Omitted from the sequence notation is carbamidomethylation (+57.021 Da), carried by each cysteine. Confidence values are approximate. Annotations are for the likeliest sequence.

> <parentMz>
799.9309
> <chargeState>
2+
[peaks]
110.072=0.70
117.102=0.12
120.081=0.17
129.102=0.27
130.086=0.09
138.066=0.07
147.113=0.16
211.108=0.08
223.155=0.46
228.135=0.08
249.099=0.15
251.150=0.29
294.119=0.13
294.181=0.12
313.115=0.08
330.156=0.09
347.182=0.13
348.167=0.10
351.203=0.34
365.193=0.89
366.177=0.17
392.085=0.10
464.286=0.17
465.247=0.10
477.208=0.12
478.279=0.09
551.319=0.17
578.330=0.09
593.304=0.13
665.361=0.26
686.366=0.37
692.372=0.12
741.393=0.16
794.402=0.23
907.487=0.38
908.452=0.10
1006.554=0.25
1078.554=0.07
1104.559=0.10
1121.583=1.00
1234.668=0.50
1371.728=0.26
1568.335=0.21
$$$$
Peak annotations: {"y10": 1121.583, "b3": 365.193, "Imm-H": 110.072, "y11": 1234.668, "int(HI-CO)": 223.155, "y8": 907.487, "y12++": 686.366, "y3": 351.203, "int(HI)": 251.150, "y1-H2O": 129.102, "y6": 665.361, "y12": 1371.728, "y9": 1006.554, "y7": 794.402, "Imm-F": 120.081, "int(HID)": 366.177, "y5": 551.319, "y4": 464.286, "y1": 147.113, "y13-H2O++": 741.393, "b3-H2O": 347.182, "b5": 593.304, "b6": 692.372, "y2": 294.181, "b3-NH3": 348.167, "int(HIDV)": 465.247, "y10-NH3": 1104.559, "b4": 478.279, "y1-NH3": 130.086, "b2": 228.135, "b2-NH3": 211.108}
Candidate peptides: {"VQHIDVLENSLGFK": 0.99}
Mods: none | Elemental formula: C72H115N19O22 | Monoisotopic mass: 1597.8464 Da | Precursor error: +0.5 ppm | Bonds covered: 12 of 13 | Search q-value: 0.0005 | Specificity: one end was not made by the enzyme

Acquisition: The specimen is from Rattus norvegicus. Recorded for this sample: method: nanoLC-MS/MS, data-dependent acquisition, label-free. Proteolytic enzyme: trypsin.